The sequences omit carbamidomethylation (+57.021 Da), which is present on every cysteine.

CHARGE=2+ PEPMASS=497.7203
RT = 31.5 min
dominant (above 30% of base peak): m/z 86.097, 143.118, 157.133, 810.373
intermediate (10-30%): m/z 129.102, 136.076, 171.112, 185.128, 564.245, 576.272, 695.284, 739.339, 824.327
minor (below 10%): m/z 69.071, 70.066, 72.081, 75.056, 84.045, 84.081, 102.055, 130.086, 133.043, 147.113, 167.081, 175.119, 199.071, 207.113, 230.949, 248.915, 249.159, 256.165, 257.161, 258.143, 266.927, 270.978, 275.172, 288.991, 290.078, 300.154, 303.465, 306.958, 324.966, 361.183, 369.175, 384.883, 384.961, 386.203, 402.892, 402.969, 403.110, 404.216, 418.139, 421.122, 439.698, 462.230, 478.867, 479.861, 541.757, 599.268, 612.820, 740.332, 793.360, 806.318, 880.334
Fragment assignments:
* 147.113 = y1 +K
* 275.172 = y2 +Q
* 404.216 = y3 +E
* 564.245 = y4 +C
* 695.284 = y5 +M
* 824.327 = y6 +E
* 171.112 = b2 +GI
* 300.154 = b3 +E
* 129.102 = y1-H2O
* 130.086 = y1-NH3
* 257.161 = y2-H2O
* 258.143 = y2-NH3
* 386.203 = y3-H2O
* 806.318 = y6-H2O
* 143.118 = a2
* 290.078 = internal CE
* 403.110 = internal EMC-H2O
* 418.139 = internal CEQ
* 421.122 = internal EMC
* 84.045 = imm(E-H2O)
* 84.081 = imm(K-NH3)
* 86.097 = imm(L/I)
* 102.055 = imm(E)
* 133.043 = imm(C(cam))
Putative IDs:
#1 GIEMCEQK, probability 99%
Modified residues: only the fixed ones
Molecular formula: C39H67N11O15S2
Intensity explained: 50%
Cleavages seen: 6 of 7
Protein: YugK (BATR1942_13525, A0ABM5M0D3)
Position in protein: 80-87
Taxon: Bacillus atrophaeus
Probably co-isolated: AIAYNTGER [z=2] - y1 175.119, b2 185.128, b3 256.165, y3 361.183, y4 462.230, y5 576.272, y6 739.339, y7 810.373

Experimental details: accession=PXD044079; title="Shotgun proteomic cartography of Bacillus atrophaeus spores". Species: Bacillus atrophaeus ATCC 9372. Peptides were generated by digestion with trypsin. Which instrument? Q Exactive HF.